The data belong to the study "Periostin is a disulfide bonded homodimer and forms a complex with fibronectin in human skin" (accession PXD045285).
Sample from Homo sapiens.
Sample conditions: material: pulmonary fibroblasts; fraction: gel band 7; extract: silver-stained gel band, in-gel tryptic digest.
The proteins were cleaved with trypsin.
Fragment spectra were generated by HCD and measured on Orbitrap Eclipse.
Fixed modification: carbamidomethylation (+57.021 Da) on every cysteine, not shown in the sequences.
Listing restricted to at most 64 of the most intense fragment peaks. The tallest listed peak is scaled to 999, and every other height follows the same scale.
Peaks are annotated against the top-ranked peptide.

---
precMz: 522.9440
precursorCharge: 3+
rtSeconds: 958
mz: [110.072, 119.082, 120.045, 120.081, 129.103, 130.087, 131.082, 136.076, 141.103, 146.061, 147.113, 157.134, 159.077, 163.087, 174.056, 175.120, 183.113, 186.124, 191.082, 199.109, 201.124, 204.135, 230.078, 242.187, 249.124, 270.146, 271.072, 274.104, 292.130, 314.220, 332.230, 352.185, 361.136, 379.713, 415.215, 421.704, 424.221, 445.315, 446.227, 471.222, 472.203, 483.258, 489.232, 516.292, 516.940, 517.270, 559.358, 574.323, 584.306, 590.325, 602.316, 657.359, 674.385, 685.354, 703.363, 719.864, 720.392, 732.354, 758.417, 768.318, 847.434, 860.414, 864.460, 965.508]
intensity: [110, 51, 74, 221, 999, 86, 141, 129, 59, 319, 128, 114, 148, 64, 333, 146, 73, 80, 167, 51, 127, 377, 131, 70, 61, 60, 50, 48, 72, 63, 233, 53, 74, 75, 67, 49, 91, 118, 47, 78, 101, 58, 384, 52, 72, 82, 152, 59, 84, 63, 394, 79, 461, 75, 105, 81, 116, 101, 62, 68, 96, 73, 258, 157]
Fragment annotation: 147.113 = y1 | 204.135 = y2 | 332.230 = y3 | 445.315 = y4 | 559.358 = y5 | 674.385 = y6 | 864.460 = y7 | 965.508 = y8 | 483.258 = y8++ | 719.864 = y13++ | 489.232 = b5 | 602.316 = b6 | 703.363 = b7 | 352.185 = b7++ | 129.103 = y1-H2O | 130.087 = y1-NH3 | 186.124 = y2-H2O | 314.220 = y3-H2O | 657.359 = y6-NH3 | 847.434 = y7-NH3 | 424.221 = y7-NH3++ | 199.109 = b2-NH3 | 270.146 = b3-NH3 | 471.222 = b5-H2O | 472.203 = b5-NH3 | 584.306 = b6-H2O | 685.354 = b7-H2O | 574.323 = a6 | 516.940 = p-H2O+++ | 517.270 = p-NH3+++ | 131.082 = internal SA-CO | 159.077 = internal SA | 230.078 = internal DN | 242.187 = internal LK | 274.104 = internal ASD | 292.130 = internal TW(kyn) | 361.136 = internal SASD
Call: KSASDLTW(kyn)DNLKGK
Probability correct: 0.90
Mods: oxidation to kynurenine on W8 | Chemical formula: C67H111N19O24 | Bonds covered: 10 of 13 | From protein: Serotransferrin (TF, P02787) | Organism: Homo sapiens | Precursor neutral mass: 1565.810 Da